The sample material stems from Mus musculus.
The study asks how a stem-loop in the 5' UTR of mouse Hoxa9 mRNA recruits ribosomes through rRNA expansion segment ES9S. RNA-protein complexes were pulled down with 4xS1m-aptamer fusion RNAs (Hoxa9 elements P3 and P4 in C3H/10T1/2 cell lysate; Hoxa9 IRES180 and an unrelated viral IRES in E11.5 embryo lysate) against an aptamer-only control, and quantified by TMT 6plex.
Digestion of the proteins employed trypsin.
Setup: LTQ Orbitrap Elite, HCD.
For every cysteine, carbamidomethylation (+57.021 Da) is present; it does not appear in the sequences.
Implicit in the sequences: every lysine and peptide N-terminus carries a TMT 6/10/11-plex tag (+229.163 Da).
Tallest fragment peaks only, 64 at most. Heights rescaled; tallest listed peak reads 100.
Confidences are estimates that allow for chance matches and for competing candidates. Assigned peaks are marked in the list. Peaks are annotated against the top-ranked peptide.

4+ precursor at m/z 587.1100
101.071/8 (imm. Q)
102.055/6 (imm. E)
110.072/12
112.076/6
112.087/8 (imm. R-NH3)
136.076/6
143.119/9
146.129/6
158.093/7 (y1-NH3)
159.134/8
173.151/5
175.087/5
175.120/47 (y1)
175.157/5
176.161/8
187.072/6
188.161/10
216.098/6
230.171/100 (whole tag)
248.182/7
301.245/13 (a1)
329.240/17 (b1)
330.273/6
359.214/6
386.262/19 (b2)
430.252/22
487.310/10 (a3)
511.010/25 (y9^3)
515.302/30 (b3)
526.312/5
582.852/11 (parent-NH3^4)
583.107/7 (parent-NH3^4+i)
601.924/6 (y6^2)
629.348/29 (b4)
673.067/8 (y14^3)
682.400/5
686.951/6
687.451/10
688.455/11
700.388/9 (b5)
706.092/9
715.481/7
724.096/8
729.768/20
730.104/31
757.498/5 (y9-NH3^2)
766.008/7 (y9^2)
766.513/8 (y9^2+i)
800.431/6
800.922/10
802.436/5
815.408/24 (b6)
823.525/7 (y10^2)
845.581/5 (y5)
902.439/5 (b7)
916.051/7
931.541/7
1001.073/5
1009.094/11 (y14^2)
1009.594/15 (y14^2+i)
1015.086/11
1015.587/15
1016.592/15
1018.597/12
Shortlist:
#1 VGENADSQIKLSIKR, firm
Modifications: only the fixed ones | Chemical formula: C94[13C]12H184N25[15N]3O30 | Theoretical neutral mass: 2344.4047 Da | Bond coverage: 10 of 14 | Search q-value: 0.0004 | Precursor neutral mass: 2344.411 Da